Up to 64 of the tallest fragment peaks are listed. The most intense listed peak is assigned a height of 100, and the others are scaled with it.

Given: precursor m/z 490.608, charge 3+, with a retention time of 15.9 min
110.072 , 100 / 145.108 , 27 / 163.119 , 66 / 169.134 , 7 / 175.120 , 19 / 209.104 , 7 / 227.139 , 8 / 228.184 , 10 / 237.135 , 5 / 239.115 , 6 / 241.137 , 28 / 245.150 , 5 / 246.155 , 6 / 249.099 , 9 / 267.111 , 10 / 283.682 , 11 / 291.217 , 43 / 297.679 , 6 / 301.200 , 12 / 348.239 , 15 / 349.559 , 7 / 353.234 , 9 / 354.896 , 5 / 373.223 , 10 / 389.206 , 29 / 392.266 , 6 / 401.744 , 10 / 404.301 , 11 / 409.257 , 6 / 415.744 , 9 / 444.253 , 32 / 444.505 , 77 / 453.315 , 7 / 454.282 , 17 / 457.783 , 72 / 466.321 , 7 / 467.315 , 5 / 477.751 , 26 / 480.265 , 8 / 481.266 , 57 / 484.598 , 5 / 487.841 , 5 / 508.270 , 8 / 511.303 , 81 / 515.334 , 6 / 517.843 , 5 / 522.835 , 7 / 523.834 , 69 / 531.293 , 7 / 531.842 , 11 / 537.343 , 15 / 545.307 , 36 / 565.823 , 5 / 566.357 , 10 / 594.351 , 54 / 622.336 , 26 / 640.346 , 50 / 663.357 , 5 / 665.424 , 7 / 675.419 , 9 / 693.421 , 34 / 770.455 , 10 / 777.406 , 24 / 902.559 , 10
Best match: (itraq4)-AHQLVHEGYK(itraq4), 99%
Mods: an iTRAQ 4-plex tag on the N-terminus and an iTRAQ 4-plex tag on K10
Molecular formula: C61[13C]6H104N18[15N]2O17
Theoretical neutral mass: 1468.8030 Da
From protein: Serine/threonine-protein phosphatase 6 catalytic subunit (PPP6C, O00743)
Location: 236-245
Organism: Homo sapiens
Ions assigned: 291.217: y1 +K(itraq4), 454.282: y2 +Y, 511.303: y3 +G, 640.346: y4 +E, 777.406: y5 +H, 389.206: y5^2+, 481.266: b3 +(itraq4)-AHQ, 241.137: b3^2+, 594.351: b4 +L, 297.679: b4^2+, 693.421: b5 +V, 415.744: b6^2+ +H, 480.265: b7^2+ +E, 622.336: y4-H2O, 566.357: a4, 665.424: a5, 237.135: VH internal, 239.115: HE-CO internal, 249.099: HE-H2O internal, 267.111: HE internal, 110.072: immonium H, 145.108: tag ion

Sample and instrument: Species sampled: Homo sapiens. Conditions of this sample: strain: HCT116; material: cells; health: colorectal cancer; itraq mix: metastatic clone (116, 117) vs non-metastatic parent clone (114, 115). The proteins underwent trypsin digestion. Source instrument: LTQ Orbitrap Velos.